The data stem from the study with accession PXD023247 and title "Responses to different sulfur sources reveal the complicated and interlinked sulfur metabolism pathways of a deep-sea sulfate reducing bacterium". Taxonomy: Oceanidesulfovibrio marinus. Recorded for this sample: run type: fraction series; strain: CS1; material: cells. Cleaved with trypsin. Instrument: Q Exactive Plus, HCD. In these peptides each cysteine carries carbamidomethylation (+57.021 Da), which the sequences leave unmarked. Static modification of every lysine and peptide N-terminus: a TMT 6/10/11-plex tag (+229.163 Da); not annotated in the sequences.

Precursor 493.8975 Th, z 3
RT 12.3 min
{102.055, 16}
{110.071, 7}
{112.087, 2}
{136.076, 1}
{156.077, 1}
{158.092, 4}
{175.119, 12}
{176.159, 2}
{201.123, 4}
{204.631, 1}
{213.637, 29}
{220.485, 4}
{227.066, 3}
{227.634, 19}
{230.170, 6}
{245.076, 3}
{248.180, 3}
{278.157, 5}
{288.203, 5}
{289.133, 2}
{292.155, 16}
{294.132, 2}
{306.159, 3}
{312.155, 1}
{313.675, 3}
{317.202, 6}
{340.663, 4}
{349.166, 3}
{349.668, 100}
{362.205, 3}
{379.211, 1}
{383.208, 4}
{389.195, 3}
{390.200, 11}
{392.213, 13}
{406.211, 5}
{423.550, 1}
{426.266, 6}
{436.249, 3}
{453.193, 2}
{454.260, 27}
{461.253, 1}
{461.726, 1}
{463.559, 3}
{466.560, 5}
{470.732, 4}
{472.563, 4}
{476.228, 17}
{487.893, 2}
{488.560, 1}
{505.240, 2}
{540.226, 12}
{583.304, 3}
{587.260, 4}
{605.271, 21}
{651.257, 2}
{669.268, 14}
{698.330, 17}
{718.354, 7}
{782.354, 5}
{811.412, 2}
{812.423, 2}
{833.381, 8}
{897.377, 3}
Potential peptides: {"SHEDIESM(+15.99)MR": "confident"}
Elemental formula: C56[13C]4H99N16[15N]O22S2; Calculated mass: 1478.6697 Da; Error: +0.7 ppm; Matched intensity: 76%; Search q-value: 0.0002; From protein: Acetyl-coenzyme A synthetase (acs, A0ABX6NI47); Location: 2-11; Protein's organism: Oceanidesulfovibrio marinus; Neutral mass: 1478.671 Da
Ions assigned: 102.055 is imm. E, 110.071 is imm. H, 112.087 is imm. R-NH3, 158.092 is y1-NH3, 175.119 is y1, 227.066 is internal ED-H2O, 227.634 is b2++, 230.170 is tag ion, 245.076 is internal ED, 289.133 is y2-NH3, 292.155 is b3++, 306.159 is y2, 317.202 is b1, 340.663 is b4-H2O++, 349.668 is b4++, 389.195 is y3-CH4SO, 406.211 is b5++, 426.266 is a2, 436.249 is b2-H2O, 453.193 is y3, 454.260 is b2, 461.726 is b6-H2O++, 470.732 is b6++, 472.563 is p-CH4SO+++, 476.228 is y4-CH4SO, 487.893 is p-H2O+++, 505.240 is b7-H2O++, 540.226 is y4, 583.304 is b3, 605.271 is y5-CH4SO, 651.257 is y5-H2O, 669.268 is y5, 698.330 is b4, 718.354 is y6-CH4SO, 782.354 is y6, 811.412 is b5, 833.381 is y7-CH4SO, 897.377 is y7